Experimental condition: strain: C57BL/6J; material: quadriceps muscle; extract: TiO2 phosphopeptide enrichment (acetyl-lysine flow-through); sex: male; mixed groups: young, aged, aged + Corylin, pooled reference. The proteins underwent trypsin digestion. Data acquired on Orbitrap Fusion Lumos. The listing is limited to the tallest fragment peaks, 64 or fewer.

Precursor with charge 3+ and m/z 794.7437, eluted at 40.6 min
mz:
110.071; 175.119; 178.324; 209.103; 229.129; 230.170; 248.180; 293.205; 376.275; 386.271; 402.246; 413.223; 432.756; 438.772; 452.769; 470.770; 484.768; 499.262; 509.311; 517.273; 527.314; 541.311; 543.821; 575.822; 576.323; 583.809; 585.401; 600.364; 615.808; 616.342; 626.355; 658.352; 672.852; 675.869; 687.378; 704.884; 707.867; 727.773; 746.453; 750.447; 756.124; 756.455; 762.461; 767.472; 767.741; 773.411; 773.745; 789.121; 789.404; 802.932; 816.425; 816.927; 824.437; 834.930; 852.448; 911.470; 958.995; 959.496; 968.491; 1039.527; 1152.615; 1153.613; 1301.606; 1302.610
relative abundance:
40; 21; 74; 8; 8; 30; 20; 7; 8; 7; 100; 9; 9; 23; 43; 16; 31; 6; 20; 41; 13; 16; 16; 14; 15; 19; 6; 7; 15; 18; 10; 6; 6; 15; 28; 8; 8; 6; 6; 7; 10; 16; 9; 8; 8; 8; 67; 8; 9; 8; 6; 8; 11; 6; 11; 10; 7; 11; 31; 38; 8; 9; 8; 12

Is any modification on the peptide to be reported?
Yes, a TMT 6/10/11-plex tag on the N-terminus, oxidation on M4, methylthio (MMTS) blocking on C8 and deamidation on N16.

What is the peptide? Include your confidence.
[TMT6plex]-RINM[Oxidation]AHLC[Methylthio]IAGSHAVN[Deamidated]GVAR (prob. 0.95)

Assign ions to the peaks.
110.071 (Imm-H), 175.119 (y1), 209.103 (internal-AH), 229.129 (y2-NH3), 230.170 (tag ion), 386.271 (b1), 402.246 (y4), 484.768 (b6^2), 517.273 (y5), 541.311 (b7^2), 585.401 (a3), 615.808 (b8^2), 616.342 (y6), 687.378 (y7), 707.867 (b10^2), 767.472 (b5-CH4SO), 773.411 (parent-CH4SO^3), 824.437 (y8), 911.470 (y9), 968.491 (y10), 1039.527 (y11), 1152.615 (y12), 1153.613 (y12 13C), 1301.606 (y13), 1302.610 (y13 13C)